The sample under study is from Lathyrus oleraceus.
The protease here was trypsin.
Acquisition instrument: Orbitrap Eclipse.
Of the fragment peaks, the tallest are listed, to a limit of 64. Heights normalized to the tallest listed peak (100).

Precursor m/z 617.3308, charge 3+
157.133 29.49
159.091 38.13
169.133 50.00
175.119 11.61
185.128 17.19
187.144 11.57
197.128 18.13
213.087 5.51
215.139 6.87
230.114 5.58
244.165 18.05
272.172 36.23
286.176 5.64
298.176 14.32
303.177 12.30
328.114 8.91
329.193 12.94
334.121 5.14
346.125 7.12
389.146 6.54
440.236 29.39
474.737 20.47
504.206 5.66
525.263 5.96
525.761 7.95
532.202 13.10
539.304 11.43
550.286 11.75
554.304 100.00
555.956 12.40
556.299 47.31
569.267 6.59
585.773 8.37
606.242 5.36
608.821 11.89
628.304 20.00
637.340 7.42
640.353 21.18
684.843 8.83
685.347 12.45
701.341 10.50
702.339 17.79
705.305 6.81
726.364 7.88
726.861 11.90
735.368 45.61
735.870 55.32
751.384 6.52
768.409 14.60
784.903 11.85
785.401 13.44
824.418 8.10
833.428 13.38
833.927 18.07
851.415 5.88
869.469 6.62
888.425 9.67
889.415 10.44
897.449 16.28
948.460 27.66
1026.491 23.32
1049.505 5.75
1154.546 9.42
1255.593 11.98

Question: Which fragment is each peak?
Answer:
  175.119 y1 +R
  303.177 y2 +Q
  440.236 y3 +H
  539.304 y4 +V
  640.353 y5 +T
  768.409 y6 +Q
  897.449 y7 +E
  1026.491 y8 +E
  1154.546 y9 +Q
  1255.593 y10 +T
  628.304 y10^2
  684.843 y11^2 +L
  735.368 y12^2 +T
  784.903 y13^2 +V
  833.428 y14^2 +P
  555.956 y14^3
  185.128 b2 +LA
  751.384 y6-NH3
  569.267 y9-NH3^2
  726.364 y12-H2O^2
  726.861 y12-NH3^2
  824.418 y14-H2O^2
  157.133 a2
  298.176 PVT internal
  685.347 y11^2 iso1
  735.870 y12^2 iso1
  785.401 y13^2 iso1
  833.927 y14^2 iso1

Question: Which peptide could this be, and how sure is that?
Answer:
1. LAPVTLTQEEQTVHQR, probability 0.99